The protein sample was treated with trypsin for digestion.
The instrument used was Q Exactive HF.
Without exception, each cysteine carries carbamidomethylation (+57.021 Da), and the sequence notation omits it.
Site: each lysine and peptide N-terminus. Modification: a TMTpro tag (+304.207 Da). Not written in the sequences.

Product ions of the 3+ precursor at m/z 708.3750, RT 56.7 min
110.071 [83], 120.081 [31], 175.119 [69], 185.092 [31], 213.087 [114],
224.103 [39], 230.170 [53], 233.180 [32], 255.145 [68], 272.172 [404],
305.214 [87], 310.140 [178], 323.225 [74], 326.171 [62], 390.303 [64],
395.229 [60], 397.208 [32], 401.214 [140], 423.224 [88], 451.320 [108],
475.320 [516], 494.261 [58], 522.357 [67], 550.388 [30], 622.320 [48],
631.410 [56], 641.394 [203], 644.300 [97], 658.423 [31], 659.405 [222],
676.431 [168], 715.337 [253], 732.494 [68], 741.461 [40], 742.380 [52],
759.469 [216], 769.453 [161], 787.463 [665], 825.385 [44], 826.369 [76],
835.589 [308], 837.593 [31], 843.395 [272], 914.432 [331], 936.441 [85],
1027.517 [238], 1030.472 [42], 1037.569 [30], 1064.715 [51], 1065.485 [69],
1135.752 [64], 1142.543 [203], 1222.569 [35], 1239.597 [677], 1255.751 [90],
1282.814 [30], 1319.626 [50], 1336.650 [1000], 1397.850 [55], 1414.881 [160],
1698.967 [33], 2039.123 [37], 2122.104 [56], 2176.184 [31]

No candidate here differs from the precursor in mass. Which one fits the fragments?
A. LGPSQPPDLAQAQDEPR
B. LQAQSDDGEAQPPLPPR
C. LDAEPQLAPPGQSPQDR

A
The counts of b and y ions that match are 14 for A, 3 for B and 1 for C.

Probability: 0.99
Assignments: 1336.650 y12; 1239.597 y11; 787.463 b5; 475.320 b2; 272.172 y2; 914.432 y8; 843.395 y7; 715.337 y6; 1027.517 y9; 659.405 b4; 759.469 a5; 641.394 b4-H2O; 1142.543 y10; 310.140 internal-PPD; 769.453 b5-H2O; 401.214 y3; 213.087 internal-PD; 644.300 y5; 423.224 internal-PPDL; 305.214 cleaved tag; 826.369 y7-NH3; 175.119 y1; 255.145 y2-NH3; 390.303 a1; 326.171 internal-PDL; 494.261 internal-PPDLA; 631.410 a4; 1319.626 y12-NH3; 622.320 internal-PPDLAQ; 825.385 y7-H2O; 1222.569 y11-NH3; 397.208 internal-PDLA; 185.092 internal-PS